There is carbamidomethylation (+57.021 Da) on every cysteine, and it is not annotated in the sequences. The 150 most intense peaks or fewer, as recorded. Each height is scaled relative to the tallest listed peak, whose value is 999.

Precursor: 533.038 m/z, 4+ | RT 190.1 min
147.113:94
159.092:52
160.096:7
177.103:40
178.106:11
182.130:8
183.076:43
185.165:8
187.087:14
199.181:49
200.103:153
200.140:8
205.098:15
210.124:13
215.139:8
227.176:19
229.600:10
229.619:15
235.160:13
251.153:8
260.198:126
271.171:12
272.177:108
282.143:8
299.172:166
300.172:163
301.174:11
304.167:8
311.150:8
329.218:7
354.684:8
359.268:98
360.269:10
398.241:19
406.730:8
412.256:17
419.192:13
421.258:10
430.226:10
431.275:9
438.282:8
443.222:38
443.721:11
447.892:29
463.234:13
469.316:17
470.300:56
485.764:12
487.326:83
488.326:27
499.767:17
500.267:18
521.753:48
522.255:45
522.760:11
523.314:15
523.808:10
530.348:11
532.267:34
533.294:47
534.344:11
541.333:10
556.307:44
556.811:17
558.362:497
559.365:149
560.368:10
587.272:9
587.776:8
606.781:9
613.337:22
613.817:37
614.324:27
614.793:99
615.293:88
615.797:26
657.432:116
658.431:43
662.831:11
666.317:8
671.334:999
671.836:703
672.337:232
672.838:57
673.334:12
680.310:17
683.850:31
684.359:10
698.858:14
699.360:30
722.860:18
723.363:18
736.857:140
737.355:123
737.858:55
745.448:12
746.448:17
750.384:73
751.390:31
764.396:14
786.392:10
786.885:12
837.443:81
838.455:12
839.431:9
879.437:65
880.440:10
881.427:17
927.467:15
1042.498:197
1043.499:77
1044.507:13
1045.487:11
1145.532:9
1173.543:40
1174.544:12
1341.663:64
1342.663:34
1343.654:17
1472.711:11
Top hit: IWYEHRLIDDMVAQVLK, secure
Share of listed intensity explained: 71% | Protein match: Isocitrate dehydrogenase [NADP], mitochondrial (Idh2, P54071) | Residues: 283-299 | Protein's organism: Mus musculus | Precursor neutral mass: 2128.123 Da | Stretches of unproven order: I1-Y3, E4-R6
Peak labels: 147.113 (y1) | 260.198 (y2) | 359.268 (y3) | 487.326 (y4) | 558.362 (y5) | 657.432 (y6) | 329.218 (y6++) | 463.234 (b3) | 443.222 (b6++) | 499.767 (b7++) | 556.307 (b8++) | 613.817 (b9++) | 1341.663 (b10) | 671.334 (b10++) | 447.892 (b10+++) | 1472.711 (b11) | 736.857 (b11++) | 786.392 (b12++) | 469.316 (y4-H2O) | 470.300 (y4-NH3) | 541.333 (y5-NH3) | 271.171 (y5-NH3++) | 272.177 (a2) | 199.181 (internal-LI-CO) | 200.103 (internal-AQ) | 227.176 (internal-LI) | 299.172 (internal-VAQ) | 398.241 (internal-VAQV) | 412.256 (internal-AQVL) | 159.092 (imm W) | 160.096 (imm W isotope) | 360.269 (y3 isotope) | 443.721 (b6++ isotope) | 488.326 (y4 isotope) | 500.267 (b7++ isotope) | 556.811 (b8++ isotope) | 559.365 (y5 isotope) | 560.368 (y5 2nd isotope) | 614.324 (b9++ isotope) | 658.431 (y6 isotope) | 671.836 (b10++ isotope) | 672.337 (b10++ 2nd isotope) | 672.838 (b10++ 3rd isotope) | 737.355 (b11++ isotope) | 737.858 (b11++ 2nd isotope) | 1342.663 (b10 isotope)

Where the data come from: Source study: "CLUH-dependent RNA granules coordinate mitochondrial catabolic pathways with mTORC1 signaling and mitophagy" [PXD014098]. This sample is of Mus musculus origin. Recorded for this sample: material: primary hepatocytes; genotype: liver-specific Cluh knockout. Enzymatic digestion was performed using trypsin. For these measurements the instrument was Q Exactive and fragmentation was done by HCD.